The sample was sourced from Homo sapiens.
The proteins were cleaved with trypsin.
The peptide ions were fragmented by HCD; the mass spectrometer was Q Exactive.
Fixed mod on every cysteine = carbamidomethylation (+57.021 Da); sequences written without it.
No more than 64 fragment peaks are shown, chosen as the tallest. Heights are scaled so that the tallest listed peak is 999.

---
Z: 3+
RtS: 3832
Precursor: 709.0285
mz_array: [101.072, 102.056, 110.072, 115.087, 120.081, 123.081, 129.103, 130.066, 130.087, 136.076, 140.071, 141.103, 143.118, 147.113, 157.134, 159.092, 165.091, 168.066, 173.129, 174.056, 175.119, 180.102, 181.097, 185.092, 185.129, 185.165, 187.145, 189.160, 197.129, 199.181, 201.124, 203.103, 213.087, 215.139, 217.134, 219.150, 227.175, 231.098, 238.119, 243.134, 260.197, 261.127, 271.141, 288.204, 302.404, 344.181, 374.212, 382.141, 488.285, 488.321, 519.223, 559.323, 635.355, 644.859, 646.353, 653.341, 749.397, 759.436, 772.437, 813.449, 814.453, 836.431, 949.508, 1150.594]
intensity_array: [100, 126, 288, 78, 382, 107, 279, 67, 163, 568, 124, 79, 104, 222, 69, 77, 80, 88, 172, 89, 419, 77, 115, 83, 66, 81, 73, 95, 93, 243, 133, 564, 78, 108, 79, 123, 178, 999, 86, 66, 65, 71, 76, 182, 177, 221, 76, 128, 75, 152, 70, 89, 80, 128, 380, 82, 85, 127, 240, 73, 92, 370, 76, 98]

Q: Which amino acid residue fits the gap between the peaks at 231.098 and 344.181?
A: Observed 113.083, residue mass 113.084, matched to leucine or isoleucine (L/I).

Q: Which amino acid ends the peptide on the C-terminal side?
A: Arginine (R)

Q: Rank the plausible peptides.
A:
#1 TEIIM[Oxidation]K[GG]ENSISNM[Oxidation]SLLR	99%

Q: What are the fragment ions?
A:
* 175.119 = y1
* 288.204 = y2
* 488.321 = y4
* 635.355 = y5
* 749.397 = y6
* 836.431 = y7
* 949.508 = y8
* 1150.594 = y10
* 231.098 = b2
* 344.181 = b3
* 772.437 = y7-64
* 213.087 = b2-18
* 203.103 = a2
* 374.212 = internal-IIM[Oxidation]
* 519.223 = internal-M[Oxidation]K[GG]E
* 102.056 = imm. E

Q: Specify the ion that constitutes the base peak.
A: m/z 231.098 is labelled b2, which refers to the first 2 residues (TE), charge 1+.

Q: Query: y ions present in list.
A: y1, y2, y4, y5, y6, y7, y8 and y10.